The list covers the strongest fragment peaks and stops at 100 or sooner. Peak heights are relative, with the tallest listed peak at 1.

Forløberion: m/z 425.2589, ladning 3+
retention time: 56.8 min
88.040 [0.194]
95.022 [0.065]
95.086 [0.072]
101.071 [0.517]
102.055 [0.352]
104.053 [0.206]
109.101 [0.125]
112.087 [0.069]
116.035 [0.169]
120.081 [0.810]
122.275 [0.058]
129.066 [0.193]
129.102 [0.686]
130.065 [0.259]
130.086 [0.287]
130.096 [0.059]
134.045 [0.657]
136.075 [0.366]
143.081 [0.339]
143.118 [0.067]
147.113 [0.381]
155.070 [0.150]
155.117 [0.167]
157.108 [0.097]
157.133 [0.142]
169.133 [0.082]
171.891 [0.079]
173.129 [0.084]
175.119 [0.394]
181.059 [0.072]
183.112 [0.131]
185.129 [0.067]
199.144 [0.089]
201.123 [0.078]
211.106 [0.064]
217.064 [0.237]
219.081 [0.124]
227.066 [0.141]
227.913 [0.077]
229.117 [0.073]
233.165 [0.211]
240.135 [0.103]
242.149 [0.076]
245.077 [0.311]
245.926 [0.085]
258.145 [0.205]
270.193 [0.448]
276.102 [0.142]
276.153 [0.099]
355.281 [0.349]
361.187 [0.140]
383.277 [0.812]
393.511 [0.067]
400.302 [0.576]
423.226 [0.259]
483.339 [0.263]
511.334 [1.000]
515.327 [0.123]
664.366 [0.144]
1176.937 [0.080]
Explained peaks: 147.113 [y1 +K]; 276.153 [y2 +E]; 423.226 [y3 +F]; 664.366 [y6 +GAI]; 270.193 [b2 +RL]; 383.277 [b3 +I]; 511.334 [b4 +Q]; 129.102 [y1-H2O]; 130.086 [y1-NH3]; 258.145 [y2-H2O]; 355.281 [a3]; 483.339 [a4]; 242.149 [internal GAI]; 101.071 [immonium Q]; 102.055 [immonium E]; 112.087 [immonium R-NH3]; 120.081 [immonium F]
Rank 1: RLIQVGAIFEK, probability 99%
Formula: C59H100N16O15 | Calculated monoisotopic mass: 1272.7554 Da | Precursor mass error: -0.4 ppm | Explained intensity: 49% | Bonds covered: 7 of 10 | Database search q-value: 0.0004 | Protein match: Relaxasome subunit MobC (BG04_6007, A0A0B6AHI3) | Protein's organism: Priestia megaterium | Order not fixed by the main ion series: R1-L2, G6-I8

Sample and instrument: The sample under study is from Priestia megaterium NBRC 15308 = ATCC 14581. Experimental condition: strain: NBRC 15308 (ATCC 14581). Digestion enzyme: trypsin. Instrument: Q Exactive.